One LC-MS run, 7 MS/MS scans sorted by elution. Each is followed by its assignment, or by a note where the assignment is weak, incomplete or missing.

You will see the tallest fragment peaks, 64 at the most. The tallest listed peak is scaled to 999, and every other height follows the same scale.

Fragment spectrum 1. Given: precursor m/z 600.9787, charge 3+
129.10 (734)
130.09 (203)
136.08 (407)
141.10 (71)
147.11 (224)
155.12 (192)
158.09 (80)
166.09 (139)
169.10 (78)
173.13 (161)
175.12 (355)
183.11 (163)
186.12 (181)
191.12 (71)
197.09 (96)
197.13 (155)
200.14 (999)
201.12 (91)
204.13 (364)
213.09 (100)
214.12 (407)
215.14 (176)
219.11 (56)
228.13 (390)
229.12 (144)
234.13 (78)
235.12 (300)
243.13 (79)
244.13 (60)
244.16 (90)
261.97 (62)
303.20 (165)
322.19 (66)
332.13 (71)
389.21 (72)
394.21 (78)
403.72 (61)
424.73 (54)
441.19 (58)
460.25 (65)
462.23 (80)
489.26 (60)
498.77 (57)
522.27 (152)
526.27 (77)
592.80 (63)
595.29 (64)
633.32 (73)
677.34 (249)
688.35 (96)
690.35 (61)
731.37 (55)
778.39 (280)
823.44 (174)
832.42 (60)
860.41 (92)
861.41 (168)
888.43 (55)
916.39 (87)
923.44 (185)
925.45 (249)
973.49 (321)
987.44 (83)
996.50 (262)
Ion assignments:
- 147.11: y1+
- 204.13: y2+
- 303.20: y3+
- 677.34: y7+
- 778.39: y8+
- 925.45: y9+
- 996.50: y10+
- 832.42: y16++
- 235.12: b2+
- 129.10: y1-H2O+
- 130.09: y1-NH3+
- 186.12: y2-H2O+
- 332.13: b3-H2O+
- 394.21: b7-H2O++
- 595.29: precursor-NH3+++
- 441.19: int(PDID)
Best match: HPDIDKVAFTGSTEVGK
Certainty: 98%
Lower-ranked matches: -
Monoisotopic mass: 1799.9054 Da

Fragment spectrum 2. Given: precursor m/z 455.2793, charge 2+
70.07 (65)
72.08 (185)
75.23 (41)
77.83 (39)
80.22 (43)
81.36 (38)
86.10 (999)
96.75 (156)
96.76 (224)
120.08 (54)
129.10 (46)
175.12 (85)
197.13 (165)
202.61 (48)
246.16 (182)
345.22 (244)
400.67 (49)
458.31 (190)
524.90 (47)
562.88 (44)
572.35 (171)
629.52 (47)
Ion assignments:
- 175.12: y1+
- 70.07: immonium P
- 86.10: immonium L/I
Best match: KGIPEPLR
Certainty: 35%
Lower-ranked matches: -

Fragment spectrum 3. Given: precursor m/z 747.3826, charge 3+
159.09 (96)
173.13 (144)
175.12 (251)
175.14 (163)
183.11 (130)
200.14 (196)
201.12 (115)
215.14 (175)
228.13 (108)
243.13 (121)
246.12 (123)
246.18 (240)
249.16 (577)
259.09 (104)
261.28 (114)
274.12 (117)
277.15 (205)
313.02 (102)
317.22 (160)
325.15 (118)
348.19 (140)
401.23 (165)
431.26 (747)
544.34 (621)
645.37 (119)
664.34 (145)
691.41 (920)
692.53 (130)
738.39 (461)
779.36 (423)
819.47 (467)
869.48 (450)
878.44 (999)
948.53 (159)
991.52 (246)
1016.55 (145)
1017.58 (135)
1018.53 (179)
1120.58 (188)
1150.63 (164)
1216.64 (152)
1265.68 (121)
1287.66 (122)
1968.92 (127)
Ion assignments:
- 175.12: y1+
- 878.44: y14++
- 991.52: y16++
- 259.09: b2+
- 1265.68: b10+
Best match: EELLC[+57.0215]LKKNHEEEVNSLR
Certainty: 25%
Lower-ranked matches: -

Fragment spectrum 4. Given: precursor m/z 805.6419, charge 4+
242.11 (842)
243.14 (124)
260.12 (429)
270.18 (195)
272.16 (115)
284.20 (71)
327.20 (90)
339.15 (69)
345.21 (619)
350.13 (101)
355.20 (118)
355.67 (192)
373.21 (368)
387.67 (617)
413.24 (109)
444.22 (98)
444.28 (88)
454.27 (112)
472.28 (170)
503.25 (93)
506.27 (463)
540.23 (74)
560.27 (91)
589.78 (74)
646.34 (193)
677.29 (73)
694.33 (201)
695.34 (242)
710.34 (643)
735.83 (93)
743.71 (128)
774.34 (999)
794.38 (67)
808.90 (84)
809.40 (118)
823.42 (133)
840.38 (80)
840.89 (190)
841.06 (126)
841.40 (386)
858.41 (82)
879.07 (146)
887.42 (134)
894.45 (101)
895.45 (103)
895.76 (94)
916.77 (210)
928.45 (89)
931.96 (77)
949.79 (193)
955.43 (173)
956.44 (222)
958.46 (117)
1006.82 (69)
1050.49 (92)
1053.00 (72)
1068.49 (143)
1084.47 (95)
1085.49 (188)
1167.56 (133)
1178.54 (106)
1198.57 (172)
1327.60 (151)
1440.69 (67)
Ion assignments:
- 540.23: y4+
- 677.29: y5+
- 339.15: y5++
- 774.34: y6+
- 387.67: y6++
- 887.42: y7+
- 444.22: y7++
- 958.46: y8+
- 1178.54: y10+
- 589.78: y10++
- 735.83: y12++
- 840.89: y14++
- 1053.00: y18++
- 879.07: y24+++
- 916.77: y25+++
- 949.79: y26+++
- 260.12: b3+
- 373.21: b4+
- 472.28: b5+
- 1440.69: b15+
- 710.34: y6-CH4SO+
- 355.67: y6-CH4SO++
- 823.42: y7-CH4SO+
- 808.90: y14-CH4SO++
- 931.96: y16-H2O++
- 242.11: b3-H2O+
- 355.20: b4-H2O+
- 454.27: b5-H2O+
- 345.21: a4+
- 444.28: a5+
- 270.18: int(GIV)
- 272.16: int(TGI)
- 350.13: int(YEG)
- 503.25: int(PIYE)
- 560.27: int(PIYEG)
- 809.40: y14-CH4SO++ 13C
Best match: TTGIVLDSGDGVSHTVPIYEGYALPHAM[+15.9949]M[+15.9949]R
Certainty: 90%
Lower-ranked matches: -
Monoisotopic mass: 3218.5376 Da

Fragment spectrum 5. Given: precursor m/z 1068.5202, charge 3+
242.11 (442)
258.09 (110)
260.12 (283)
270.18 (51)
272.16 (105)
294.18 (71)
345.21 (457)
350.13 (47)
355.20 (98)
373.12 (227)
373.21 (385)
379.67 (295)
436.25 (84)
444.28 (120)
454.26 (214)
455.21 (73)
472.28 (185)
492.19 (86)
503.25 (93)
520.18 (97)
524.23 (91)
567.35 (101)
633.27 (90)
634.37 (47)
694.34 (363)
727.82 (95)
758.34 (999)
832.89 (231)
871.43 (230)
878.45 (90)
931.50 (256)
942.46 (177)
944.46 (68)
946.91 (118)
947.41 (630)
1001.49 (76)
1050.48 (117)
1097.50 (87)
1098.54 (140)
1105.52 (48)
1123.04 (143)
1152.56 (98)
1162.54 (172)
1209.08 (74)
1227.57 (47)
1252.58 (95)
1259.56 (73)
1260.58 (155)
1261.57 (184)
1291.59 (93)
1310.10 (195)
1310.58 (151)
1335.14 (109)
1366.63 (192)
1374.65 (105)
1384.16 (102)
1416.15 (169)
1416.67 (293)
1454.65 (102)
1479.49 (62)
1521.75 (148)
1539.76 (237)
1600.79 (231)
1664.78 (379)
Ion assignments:
- 524.23: y4+
- 758.34: y6+
- 379.67: y6++
- 871.43: y7+
- 942.46: y8+
- 1105.52: y9+
- 1162.54: y10+
- 1291.59: y11+
- 1454.65: y12+
- 727.82: y12++
- 1664.78: y14+
- 832.89: y14++
- 1001.49: y17++
- 1123.04: y20++
- 1209.08: y22++
- 1252.58: y23++
- 1310.10: y24++
- 1366.63: y25++
- 1416.15: y26++
- 260.12: b3+
- 373.21: b4+
- 472.28: b5+
- 1539.76: b16+
- 694.34: y6-CH4SO+
- 1098.54: y10-CH4SO+
- 1600.79: y14-CH4SO+
- 1384.16: y26-CH4SO++
- 242.11: b3-H2O+
- 355.20: b4-H2O+
- 454.26: b5-H2O+
- 567.35: b6-H2O+
- 1521.75: b16-H2O+
- 345.21: a4+
- 444.28: a5+
- 270.18: int(GIV)
- 272.16: int(TGI)
- 350.13: int(YEG)
- 503.25: int(PIYE)
Best match: TTGIVLDSGDGVSHTVPIYEGYALPHAMM[+15.9949]R
Certainty: 50%
Lower-ranked matches: TTGIVLDSGDGVSHTVPIYEGYALPHAM[+15.9949]MR (50%)
Same sequence; the site is what is uncertain.

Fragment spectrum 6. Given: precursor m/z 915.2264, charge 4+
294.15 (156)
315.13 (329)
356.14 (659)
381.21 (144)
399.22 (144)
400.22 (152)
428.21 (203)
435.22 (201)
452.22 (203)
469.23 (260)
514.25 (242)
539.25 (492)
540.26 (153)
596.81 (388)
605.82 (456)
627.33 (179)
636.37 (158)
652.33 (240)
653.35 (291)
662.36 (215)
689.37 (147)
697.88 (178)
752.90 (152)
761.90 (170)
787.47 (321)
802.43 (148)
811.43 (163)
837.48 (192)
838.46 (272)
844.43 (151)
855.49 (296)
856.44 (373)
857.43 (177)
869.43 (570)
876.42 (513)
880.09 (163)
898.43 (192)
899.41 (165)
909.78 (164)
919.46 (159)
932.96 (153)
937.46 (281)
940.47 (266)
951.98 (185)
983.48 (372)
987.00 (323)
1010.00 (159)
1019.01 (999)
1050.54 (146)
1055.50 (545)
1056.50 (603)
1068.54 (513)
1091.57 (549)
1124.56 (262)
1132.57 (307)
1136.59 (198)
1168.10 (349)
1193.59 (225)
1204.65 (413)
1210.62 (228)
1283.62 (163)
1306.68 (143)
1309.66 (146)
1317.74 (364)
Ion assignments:
- 294.15: y2+
- 452.22: y4+
- 539.25: y5+
- 652.33: y6+
- 937.46: y9+
- 469.23: y9++
- 1050.54: y10+
- 876.42: y17++
- 932.96: y18++
- 983.48: y19++
- 1019.01: y20++
- 1068.54: y21++
- 1132.57: y22++
- 1168.10: y23++
- 855.49: b8+
- 1210.62: b11+
- 605.82: b11++
- 662.36: b12++
- 697.88: b13++
- 761.90: b14++
- 811.43: b15++
- 919.46: y9-H2O+
- 844.43: y17-CH4SO++
- 987.00: y20-CH4SO++
- 1010.00: y20-H2O++
- 636.37: b6-NH3+
- 837.48: b8-H2O+
- 838.46: b8-NH3+
- 1193.59: b11-NH3+
- 596.81: b11-H2O++
- 1306.68: b12-NH3+
- 653.35: b12-H2O++
- 689.37: b13-NH3++
- 752.90: b14-H2O++
- 802.43: b15-H2O++
- 356.14: int(PEE)
- 399.22: int(PVTT)
- 400.22: int(QVAT)
Best match: QLSKPVTTPEEIAQVATISANGDKEIGDLISSAM[+15.9949]K
Certainty: 90%
Lower-ranked matches: -
Monoisotopic mass: 3656.8819 Da
Likely co-fragmented peptide: GQELIFNLDEDWNIDAPSYEFVK, charge 3, m/z 914.77; its peaks: b3+ 315.13, b4+ 428.21, y7+ 869.43, y8+ 940.47, y9+ 1055.50

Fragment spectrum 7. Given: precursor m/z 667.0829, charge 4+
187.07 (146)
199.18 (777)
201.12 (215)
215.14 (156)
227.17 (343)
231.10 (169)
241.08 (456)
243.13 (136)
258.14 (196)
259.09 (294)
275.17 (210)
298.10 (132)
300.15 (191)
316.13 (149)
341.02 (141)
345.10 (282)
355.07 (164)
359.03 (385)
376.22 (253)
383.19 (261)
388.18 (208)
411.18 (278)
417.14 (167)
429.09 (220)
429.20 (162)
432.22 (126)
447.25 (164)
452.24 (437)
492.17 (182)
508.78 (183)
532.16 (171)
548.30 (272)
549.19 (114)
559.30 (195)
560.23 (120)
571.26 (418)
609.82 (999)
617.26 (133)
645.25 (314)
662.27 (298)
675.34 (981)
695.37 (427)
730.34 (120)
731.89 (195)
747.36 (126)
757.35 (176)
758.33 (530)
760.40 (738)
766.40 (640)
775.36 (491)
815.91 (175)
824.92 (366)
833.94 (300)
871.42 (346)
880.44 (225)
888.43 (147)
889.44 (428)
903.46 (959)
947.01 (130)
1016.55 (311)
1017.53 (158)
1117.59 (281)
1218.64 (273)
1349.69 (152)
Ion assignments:
- 275.17: y2+
- 376.22: y3+
- 447.25: y4+
- 548.30: y5+
- 695.37: y6+
- 766.40: y7+
- 903.46: y8+
- 452.24: y8++
- 1016.55: y9+
- 508.78: y9++
- 1117.59: y10+
- 559.30: y10++
- 1218.64: y11+
- 609.82: y11++
- 1349.69: y12+
- 675.34: y12++
- 731.89: y13++
- 760.40: y14++
- 824.92: y15++
- 889.44: y16++
- 227.17: b2+
- 571.26: b5+
- 775.36: b7+
- 258.14: y2-NH3+
- 815.91: y15-H2O++
- 880.44: y16-H2O++
- 757.35: b7-H2O+
- 758.33: b7-NH3+
- 871.42: b8-NH3+
- 199.18: a2+
- 747.36: a7+
- 187.07: int(EG)
- 215.14: int(TI)
- 231.10: int(EE-CO)
- 241.08: int(EE-H2O)
- 243.13: int(IE)
- 259.09: int(EE)
- 300.15: int(GIE)
- 345.10: int(DDN)
- 432.22: int(NFGI)
- 492.17: int(DDNF)
Best match: IIDDNFGIEEGLMTTIHAFTATQK
Certainty: 99%
Lower-ranked matches: -
Monoisotopic mass: 2664.3105 Da

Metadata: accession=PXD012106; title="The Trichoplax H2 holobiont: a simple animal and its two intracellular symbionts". The analysed material came from Trichoplax sp. H2. Sample details: material: whole animals. Enzyme: trypsin. The fragmentation method was HCD, and the measurements were made on Q Exactive.